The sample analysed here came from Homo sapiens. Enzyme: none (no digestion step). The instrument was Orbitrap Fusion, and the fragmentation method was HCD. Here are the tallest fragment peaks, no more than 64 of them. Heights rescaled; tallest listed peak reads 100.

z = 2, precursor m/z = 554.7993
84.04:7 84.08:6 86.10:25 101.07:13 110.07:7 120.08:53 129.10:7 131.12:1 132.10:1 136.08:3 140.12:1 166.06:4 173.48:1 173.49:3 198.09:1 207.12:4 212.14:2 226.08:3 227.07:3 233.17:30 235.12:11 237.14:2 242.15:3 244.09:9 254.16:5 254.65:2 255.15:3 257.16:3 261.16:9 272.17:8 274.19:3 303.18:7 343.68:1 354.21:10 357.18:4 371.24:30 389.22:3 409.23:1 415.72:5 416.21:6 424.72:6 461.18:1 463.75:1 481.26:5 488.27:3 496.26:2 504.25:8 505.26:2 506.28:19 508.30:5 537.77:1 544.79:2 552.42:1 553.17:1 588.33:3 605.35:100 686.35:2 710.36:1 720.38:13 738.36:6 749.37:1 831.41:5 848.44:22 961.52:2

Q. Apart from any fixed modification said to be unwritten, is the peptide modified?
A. No modification to report.

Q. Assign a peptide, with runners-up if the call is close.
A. FLQDPHPRV (confident)

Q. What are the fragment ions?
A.
| m/z | ion |
|---|---|
| 84.04 | imm(Q-NH3) |
| 86.10 | imm(L/I) |
| 101.07 | imm(Q) |
| 110.07 | imm(H) |
| 120.08 | imm(F) |
| 207.12 | int(PH-CO) |
| 233.17 | a2+ |
| 235.12 | int(PH) |
| 242.15 | int(LQ) |
| 244.09 | int(QD) |
| 254.16 | int(PR) |
| 254.65 | y4++ |
| 257.16 | y2-NH3+ |
| 261.16 | b2+ |
| 274.19 | y2+ |
| 303.18 | y5++ |
| 354.21 | y3-NH3+ |
| 357.18 | int(LQD) |
| 371.24 | y3+ |
| 389.22 | b3+ |
| 415.72 | y7-H2O++ |
| 416.21 | y7-NH3++ |
| 424.72 | y7++ |
| 481.26 | y8++ |
| 488.27 | int(PHPR) |
| 496.26 | b8++ |
| 504.25 | b4+ |
| 508.30 | y4+ |
| 588.33 | y5-NH3+ |
| 605.35 | y5+ |
| 710.36 | a6+ |
| 720.38 | y6+ |
| 738.36 | b6+ |
| 831.41 | y7-NH3+ |
| 848.44 | y7+ |
| 961.52 | y8+ |

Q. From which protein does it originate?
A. Importin-5 (IPO5, O00410), residues 407 to 415 (not unique: other genes encoding it, 1).

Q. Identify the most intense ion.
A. Peak at m/z 605.35, assigned y5+: the last 5 residues (PHPRV), charge 1+.

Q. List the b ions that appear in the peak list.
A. b2, b3, b4, b6 and b8.